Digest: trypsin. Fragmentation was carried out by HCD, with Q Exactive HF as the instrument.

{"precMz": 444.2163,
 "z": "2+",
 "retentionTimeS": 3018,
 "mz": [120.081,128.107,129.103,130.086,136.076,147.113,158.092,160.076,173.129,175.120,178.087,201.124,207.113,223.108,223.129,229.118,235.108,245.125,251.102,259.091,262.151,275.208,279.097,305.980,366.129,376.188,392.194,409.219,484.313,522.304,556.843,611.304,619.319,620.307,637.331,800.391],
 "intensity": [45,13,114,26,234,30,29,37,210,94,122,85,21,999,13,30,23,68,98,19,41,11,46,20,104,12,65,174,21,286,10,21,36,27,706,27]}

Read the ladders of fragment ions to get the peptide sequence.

From precursor m/z 444.2163 and charge 2+, the neutral mass comes to 886.418 Da.

y fragments, read from the C-terminus, starting with one water and one proton (19.018):
y1 175.120: +156.102 = R
y2 262.151: +87.031 = S
y3 409.219: +147.068 = F
y4 522.304: +113.085 = L/I
y5 637.331: +115.027 = D
y6 800.391: +163.060 = Y
Remainder from the last y ion to MH+: 87.03 = S

b ladder as read from the N-terminus, with a proton (1.007) as the base:
b2 251.102: +250.095 = possibly S + Y (order not shown)
b3 366.129: +115.027 = D

Assigned peptide SYDIFSR, theoretical mass 886.418 Da. The masses do not tell L from I, so that choice is not read from the ladders.

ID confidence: very strong, 99%
Assigned peaks:
120.081: imm F
136.076: imm Y
158.092: y1-NH3
175.120: y1
201.124: internal DI-CO
207.113: internal FS-CO
223.108: a2
229.118: internal DI
235.108: internal FS
245.125: y2-NH3
251.102: b2
262.151: y2
279.097: internal YD
366.129: b3
376.188: internal DIF
392.194: y3-NH3
409.219: y3
522.304: y4
619.319: y5-H2O
620.307: y5-NH3
637.331: y5
800.391: y6